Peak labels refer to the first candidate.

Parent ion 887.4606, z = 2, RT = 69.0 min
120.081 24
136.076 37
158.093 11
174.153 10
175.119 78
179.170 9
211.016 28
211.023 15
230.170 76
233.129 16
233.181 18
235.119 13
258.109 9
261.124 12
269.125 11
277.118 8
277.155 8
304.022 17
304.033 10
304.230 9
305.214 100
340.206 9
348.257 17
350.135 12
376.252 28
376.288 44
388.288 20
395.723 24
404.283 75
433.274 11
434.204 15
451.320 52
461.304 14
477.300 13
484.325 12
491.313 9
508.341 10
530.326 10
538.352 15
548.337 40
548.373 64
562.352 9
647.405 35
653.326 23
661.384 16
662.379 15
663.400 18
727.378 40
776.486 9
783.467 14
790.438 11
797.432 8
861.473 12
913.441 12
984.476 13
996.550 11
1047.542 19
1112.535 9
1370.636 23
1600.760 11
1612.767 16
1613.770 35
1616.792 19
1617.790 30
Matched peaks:
ion	m/z
y1	175.119
y5	727.378
y7	913.441
y8	984.476
y9	1112.535
y12	1370.636
b1	404.283
b2	461.304
b3	548.337
b4	662.379
b5	790.438
b6	861.473
b8	1047.542
y1-NH3	158.093
y3-NH3	434.204
b3-H2O	530.326
a1	376.288
AGE internal	258.109
GEY internal	350.135
immonium F	120.081
immonium Y	136.076
whole tag	305.214
Shortlist:
1. (tmtpro)-VGSNQAGEYIFER	firm
PTMs: a TMTpro tag on the N-terminus
Calculated mass: 1772.9018 Da
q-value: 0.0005
From protein: Methylmalonate-semialdehyde/malonate-semialdehyde dehydrogenase [acylating], mitochondrial (Aldh6a1, Q02253)
Residues: 260-272
Neutral mass: 1772.907 Da
Termini: one end was not made by the enzyme
Residues the ladder does not order: G7-E8, Y9-E12

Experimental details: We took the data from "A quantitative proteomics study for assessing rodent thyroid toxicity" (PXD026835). Species of origin: Rattus norvegicus. Sample conditions: strain: Wistar (RjHan:WI), male; material: liver; fraction: 1. enzyme=trypsin. How were the spectra acquired? On Q Exactive HF, using HCD.